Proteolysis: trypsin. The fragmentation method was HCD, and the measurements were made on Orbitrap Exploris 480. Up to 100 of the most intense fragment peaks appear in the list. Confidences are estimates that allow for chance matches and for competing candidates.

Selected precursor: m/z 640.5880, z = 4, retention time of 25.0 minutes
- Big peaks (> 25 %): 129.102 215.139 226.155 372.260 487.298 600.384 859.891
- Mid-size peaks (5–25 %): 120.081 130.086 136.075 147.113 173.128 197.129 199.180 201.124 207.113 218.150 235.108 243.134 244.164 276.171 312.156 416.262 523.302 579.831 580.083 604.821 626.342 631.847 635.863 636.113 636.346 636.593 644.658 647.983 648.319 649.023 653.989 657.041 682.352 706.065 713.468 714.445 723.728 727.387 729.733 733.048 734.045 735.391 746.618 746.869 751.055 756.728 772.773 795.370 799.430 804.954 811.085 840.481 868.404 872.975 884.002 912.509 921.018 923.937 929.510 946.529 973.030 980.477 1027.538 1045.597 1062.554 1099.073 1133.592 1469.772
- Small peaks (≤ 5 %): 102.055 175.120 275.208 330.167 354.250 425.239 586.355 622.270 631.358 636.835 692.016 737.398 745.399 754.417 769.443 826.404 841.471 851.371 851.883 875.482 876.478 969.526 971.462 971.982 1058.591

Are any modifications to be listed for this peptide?
The answer is no.

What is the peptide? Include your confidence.
- KYAGSDNGSAANRPEAEKLIAAVAR (secure, 99%)

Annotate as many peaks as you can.
imm(E) at 102.055; imm(Y) at 136.075; y1 at 175.120; y4 at 416.262; y5 at 487.298; y6 at 600.384; b19+++ at 653.989; y7 at 713.468; y22+++ at 733.048; y23+++ at 756.728; y14++ at 769.443; b16++ at 795.370; y24+++ at 811.085; y16++ at 840.481; b17-NH3++ at 851.371; b17++ at 859.891; y17-NH3++ at 875.482; y17++ at 884.002; y18++ at 912.509; b18++ at 923.937; y19++ at 969.526; b19++ at 980.477; y22++ at 1099.073

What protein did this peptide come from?
Lipolytic protein G-D-S-L family (Amuc_0455, B2UNI1), residues 166 to 190.

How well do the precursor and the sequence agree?
Using the theoretical m/z of 640.5873, one obtains an error of +1.1 ppm.